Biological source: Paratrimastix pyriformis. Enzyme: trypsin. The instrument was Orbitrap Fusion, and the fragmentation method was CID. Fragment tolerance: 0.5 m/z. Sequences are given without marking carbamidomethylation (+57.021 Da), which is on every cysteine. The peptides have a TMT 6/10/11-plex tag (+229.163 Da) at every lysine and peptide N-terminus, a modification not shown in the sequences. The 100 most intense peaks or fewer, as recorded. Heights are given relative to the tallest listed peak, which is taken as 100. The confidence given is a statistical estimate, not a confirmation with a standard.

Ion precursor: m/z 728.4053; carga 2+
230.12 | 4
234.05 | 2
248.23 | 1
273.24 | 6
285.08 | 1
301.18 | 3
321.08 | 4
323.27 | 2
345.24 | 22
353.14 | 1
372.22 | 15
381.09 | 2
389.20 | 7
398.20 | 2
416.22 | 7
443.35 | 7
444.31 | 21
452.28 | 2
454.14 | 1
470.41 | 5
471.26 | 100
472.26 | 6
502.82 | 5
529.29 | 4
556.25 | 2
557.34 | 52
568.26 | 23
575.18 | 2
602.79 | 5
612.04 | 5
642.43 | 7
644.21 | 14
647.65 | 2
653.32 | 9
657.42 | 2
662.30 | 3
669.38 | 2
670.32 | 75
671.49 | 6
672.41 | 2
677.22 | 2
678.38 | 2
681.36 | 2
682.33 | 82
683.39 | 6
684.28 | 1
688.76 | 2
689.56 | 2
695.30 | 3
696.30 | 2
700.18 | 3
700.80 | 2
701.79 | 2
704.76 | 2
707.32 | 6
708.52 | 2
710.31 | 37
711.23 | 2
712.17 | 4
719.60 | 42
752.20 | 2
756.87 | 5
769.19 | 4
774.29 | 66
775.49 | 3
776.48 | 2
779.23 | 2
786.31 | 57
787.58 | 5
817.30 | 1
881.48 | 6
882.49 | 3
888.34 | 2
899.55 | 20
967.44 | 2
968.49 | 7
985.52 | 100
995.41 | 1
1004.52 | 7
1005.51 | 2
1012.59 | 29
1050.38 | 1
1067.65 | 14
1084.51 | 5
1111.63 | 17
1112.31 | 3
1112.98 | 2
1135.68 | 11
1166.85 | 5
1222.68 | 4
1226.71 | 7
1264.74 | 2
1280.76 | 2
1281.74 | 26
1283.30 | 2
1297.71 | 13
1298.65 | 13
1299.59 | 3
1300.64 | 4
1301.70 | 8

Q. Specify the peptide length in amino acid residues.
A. Length: 11 residues.

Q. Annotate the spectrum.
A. 389.20: y3+ +VDR, 786.31: y7+, 899.55: y8+ +L, 1012.59: y9+ +L, 1111.63: y10+ +V, 345.24: b1+ +D, 444.31: b2+ +V, 557.34: b3+ +L, 670.32: b4+ +L, 1067.65: b8+, 1166.85: b9+ +V, 1281.74: b10+ +D, 273.24: y2-NH3+, 372.22: y3-NH3+, 416.22: a2+, 529.29: a3+, 642.43: a4+, 719.60: precursor-H2O++, 671.49: b4+ isotope

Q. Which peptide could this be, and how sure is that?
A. {"DVLLPNGEVDR": "99%"}

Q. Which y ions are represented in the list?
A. y3, y7, y8, y9 and y10.

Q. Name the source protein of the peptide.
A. Dephospho-CoA kinase (PAPYR_2187, A0ABQ8UT23), residues 360 to 370.

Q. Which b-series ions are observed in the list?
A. b1, b2, b3, b4, b8, b9 and b10.

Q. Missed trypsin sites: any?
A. Missed sites: 0.